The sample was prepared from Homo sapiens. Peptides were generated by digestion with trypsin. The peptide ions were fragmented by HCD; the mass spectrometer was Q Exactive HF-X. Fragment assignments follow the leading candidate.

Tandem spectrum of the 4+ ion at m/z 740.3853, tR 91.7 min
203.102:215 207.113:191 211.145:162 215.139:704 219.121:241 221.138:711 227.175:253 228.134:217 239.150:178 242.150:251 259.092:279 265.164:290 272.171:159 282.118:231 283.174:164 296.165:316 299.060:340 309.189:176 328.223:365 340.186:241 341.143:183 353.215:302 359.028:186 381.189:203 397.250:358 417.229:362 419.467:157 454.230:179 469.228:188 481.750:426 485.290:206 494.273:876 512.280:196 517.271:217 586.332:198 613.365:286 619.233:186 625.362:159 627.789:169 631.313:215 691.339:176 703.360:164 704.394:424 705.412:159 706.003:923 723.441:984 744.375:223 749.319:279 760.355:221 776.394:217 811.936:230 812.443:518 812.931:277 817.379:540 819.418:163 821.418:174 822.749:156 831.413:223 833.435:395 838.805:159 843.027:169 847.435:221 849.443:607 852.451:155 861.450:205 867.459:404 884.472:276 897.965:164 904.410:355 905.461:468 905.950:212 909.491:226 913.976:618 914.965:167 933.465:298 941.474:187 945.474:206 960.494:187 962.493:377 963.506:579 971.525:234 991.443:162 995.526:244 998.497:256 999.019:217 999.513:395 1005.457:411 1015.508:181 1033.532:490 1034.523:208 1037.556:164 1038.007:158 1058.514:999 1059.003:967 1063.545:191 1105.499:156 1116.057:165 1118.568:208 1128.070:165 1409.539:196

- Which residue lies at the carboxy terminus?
  Residue: lysine (K).

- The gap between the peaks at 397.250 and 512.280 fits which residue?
  The distance between the peaks is 115.030, which fits the residue mass of aspartate (D), 115.027.

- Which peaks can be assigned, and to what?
  494.273  b5
913.976  y15^2+
849.443  y14^2+
963.506  y16^2+
812.443  y13-17^2+
1033.532  b10
905.461  y15-17^2+
481.750  b9^2+
867.459  y7
999.513  y17^2+ isotope
962.493  b9
417.229  b8^2+
397.250  y3
296.165  b6^2+
995.526  y8
340.186  internal PLE
282.118  b3
811.936  y13-18^2+
999.019  y17^2+
517.271  b10^2+
631.313  b12^2+
381.189  b4
512.280  y4
1063.545  y18^2+
469.228  internal PLEE
1015.508  b10-18
1128.070  y19^2+
625.362  y5
1038.007  b19-17^2+

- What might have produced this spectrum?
  GHSVLPLEEAVEGFKEQIQNQLDHLK
Posterior probability: 99%
Other candidates: none in contention
Further peaks fit a co-eluting peptide: TLLSFAQGDVITLLIPEEKDGWLYGEHDVSKAR/5 at m/z 740.99, with b2 215.139, b3 328.223, b9 933.465, y8 941.474, y9 998.497